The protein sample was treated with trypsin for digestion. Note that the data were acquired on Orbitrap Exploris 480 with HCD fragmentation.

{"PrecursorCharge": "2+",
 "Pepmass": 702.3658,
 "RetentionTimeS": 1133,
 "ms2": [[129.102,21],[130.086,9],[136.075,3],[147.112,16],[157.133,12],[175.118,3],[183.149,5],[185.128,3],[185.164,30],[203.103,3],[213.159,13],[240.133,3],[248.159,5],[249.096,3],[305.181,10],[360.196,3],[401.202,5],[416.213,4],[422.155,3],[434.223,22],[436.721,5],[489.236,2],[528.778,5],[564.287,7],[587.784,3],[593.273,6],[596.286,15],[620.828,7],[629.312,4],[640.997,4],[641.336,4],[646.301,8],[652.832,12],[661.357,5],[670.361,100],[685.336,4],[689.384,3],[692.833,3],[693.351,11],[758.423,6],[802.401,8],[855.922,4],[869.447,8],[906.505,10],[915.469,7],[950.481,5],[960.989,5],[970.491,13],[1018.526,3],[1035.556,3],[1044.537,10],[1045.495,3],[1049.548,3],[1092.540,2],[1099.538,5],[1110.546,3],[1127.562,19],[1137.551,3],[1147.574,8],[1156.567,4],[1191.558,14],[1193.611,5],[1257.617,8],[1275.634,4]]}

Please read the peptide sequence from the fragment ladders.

Charge 2+ and m/z 702.3658 put the neutral mass of the precursor at 1402.717 Da.

y-ion series, C-terminus onward, starting at 19.018 (water plus a proton):
y1 147.112: +128.094 = K
y2 248.159: +101.047 = T
y3 305.181: +57.022 = G
y4 434.223: +129.042 = E
y6 646.301: +212.078 = perhaps D + P (order unknown)
y7 802.401: +156.100 = R
y9 1044.537: +242.136 = perhaps E + L/I, or K + N (order unknown)
y10 1191.558: +147.021 = M(+15.99)
Delta (MH+ - last y): 212.17 = perhaps L/I + V (order unknown)

The b ladder begins at 1.007 (a proton) and is read from the N-terminus:
b2 213.159: +212.152 = perhaps L/I + V (order unknown)
b3 360.196: +147.037 = M(+15.99)
b4 489.236: +129.040 = E
b6 758.423: +269.187 = perhaps L/I + R (order unknown)
b8 970.491: +212.068 = perhaps D + P (order unknown)
b9 1099.538: +129.047 = E
b10 1156.567: +57.029 = G
b11 1257.617: +101.050 = T
Taking water and the last b ion from MH+ leaves 128.10 = K

Joining the ladders at b 489.236 and y 802.401: 113.09 = L/I

The steps fix {212.152}M[+15.9949]ELR{212.068}EGTK, where a mass stands for residues that they leave open. L stands for leucine or isoleucine, which have the same mass.

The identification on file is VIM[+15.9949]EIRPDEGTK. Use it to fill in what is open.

The gap of 212.152 is VI, calculated 212.152.
The gap of 212.068 is PD, calculated 212.080.
Calculated mass 1402.713 Da; observed 1402.717 Da.

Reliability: very strong
Explained peaks: 129.10 -> y1-18, 130.09 -> y1-17, 147.11 -> y1, 185.16 -> a2, 213.16 -> b2, 248.16 -> y2, 305.18 -> y3, 360.20 -> b3, 416.21 -> y4-18, 434.22 -> y4, 489.24 -> b4, 564.29 -> y10-64^2, 587.78 -> y10-17^2, 596.29 -> y10^2, 620.83 -> y11-64^2, 629.31 -> b11^2, 646.30 -> y6, 652.83 -> y11^2, 670.36 -> prec-64^2, 693.35 -> prec-18^2, 758.42 -> b6, 802.40 -> y7, 906.51 -> b8-64, 970.49 -> b8, 1044.54 -> y9, 1099.54 -> b9, 1127.56 -> y10-64, 1156.57 -> b10, 1191.56 -> y10, 1193.61 -> b11-64, 1257.62 -> b11